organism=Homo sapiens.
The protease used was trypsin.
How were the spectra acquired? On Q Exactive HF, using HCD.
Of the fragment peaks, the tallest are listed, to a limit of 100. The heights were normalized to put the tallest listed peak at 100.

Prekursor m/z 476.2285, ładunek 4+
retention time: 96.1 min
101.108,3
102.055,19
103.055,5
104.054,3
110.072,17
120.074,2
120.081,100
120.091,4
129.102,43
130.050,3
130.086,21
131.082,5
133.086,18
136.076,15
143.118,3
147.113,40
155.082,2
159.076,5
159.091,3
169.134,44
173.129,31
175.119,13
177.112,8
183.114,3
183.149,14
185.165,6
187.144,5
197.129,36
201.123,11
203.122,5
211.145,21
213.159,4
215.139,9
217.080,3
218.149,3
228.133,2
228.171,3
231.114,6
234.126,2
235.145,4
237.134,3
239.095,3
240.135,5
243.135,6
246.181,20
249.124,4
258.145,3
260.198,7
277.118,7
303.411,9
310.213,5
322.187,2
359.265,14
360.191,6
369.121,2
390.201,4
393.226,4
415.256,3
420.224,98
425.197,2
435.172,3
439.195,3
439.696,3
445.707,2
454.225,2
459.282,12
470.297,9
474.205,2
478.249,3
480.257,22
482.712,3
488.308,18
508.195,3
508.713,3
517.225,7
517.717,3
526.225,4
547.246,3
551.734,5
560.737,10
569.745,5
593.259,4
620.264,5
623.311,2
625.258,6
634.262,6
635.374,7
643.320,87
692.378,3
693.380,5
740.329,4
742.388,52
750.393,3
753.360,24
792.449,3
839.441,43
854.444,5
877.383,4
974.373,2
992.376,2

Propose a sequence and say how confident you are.
KEGYDFHSSSEFEIVK
Conf.: high

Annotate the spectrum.
120.081  immonium F
129.102  y(1)-H2O
147.113  y(1)
130.086  y(1)-NH3
246.181  y(2)
102.055  immonium E
488.308  y(4)
110.072  immonium H
136.076  immonium Y
359.265  y(3)
560.737  b(10)-H2O^2+
470.297  y(4)-H2O
517.225  b(9)-H2O^2+
635.374  y(5)
634.262  b(11)^2+
625.258  b(11)-H2O^2+
240.135  b(2)-H2O
569.745  b(10)^2+
390.201  internal FEI
740.329  b(6)
877.383  b(7)
526.225  b(9)^2+
593.259  b(5)
439.696  b(7)^2+ isotope
228.171  y(2)-H2O
439.195  b(7)^2+
258.145  b(2)
517.717  b(9)-NH3^2+
101.108  a(1)
482.712  b(8)^2+

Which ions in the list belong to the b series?
b2, b5, b6, b7, b8, b9, b10 and b11.